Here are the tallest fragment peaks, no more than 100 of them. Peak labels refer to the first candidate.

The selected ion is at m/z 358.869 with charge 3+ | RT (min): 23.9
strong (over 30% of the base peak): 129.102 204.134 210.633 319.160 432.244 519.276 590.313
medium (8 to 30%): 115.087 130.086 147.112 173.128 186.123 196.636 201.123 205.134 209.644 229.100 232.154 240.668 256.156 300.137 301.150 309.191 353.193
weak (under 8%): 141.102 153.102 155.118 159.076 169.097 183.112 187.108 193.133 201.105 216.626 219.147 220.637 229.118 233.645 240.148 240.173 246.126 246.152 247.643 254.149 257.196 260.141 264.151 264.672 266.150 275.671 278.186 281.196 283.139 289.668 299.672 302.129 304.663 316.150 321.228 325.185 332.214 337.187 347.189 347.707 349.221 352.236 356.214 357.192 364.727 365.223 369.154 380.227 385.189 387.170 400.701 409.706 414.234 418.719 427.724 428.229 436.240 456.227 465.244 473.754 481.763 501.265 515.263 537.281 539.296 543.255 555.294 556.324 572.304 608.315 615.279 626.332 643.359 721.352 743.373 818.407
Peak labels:
* 147.11 = y_1 +K
* 204.13 = y_2 +G
* 319.16 = y_3 +D
* 432.24 = y_4 +L
* 216.63 = y_4++
* 519.28 = y_5 +S
* 260.14 = y_5++
* 590.31 = y_6 +A
* 721.35 = y_7 +M
* 818.41 = y_8 +P
* 409.71 = y_8++
* 473.75 = y_9++ +K
* 257.20 = b_2 +KK
* 129.10 = b_2++
* 556.32 = b_5 +PMA
* 643.36 = b_6 +S
* 436.24 = b_8++ +LD
* 130.09 = y_1-NH3
* 186.12 = y_2-H2O
* 187.11 = y_2-NH3
* 301.15 = y_3-H2O
* 414.23 = y_4-H2O
* 501.27 = y_5-H2O
* 572.30 = y_6-H2O
* 400.70 = y_8-H2O++
* 465.24 = y_9-NH3++
* 240.17 = b_2-NH3
* 539.30 = b_5-NH3
* 626.33 = b_6-NH3
* 427.72 = b_8-NH3++
* 353.19 = p-NH3+++
* 159.08 = int AS
* 173.13 = int SL-CO
* 183.11 = int SL-H2O
* 201.11 = int PM-CO
* 201.12 = int SL
* 229.10 = int PM
* 229.12 = int LD
* 300.14 = int PMA
* 316.15 = int SLD
* 357.19 = int KPM
* 387.17 = int PMAS
* 428.23 = int KPMA
* 615.28 = int PMASLD
Interpretation: KKPMASLDGK
Conf.: very strong, 99%
Lower-ranked matches: none
Elemental formula: C46H83N13O14S | Intensity explained: 61% | Bond coverage: 9 of 9

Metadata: The biological source of the sample is Homo sapiens. Peptides were generated by digestion with trypsin. The fragmentation method was HCD.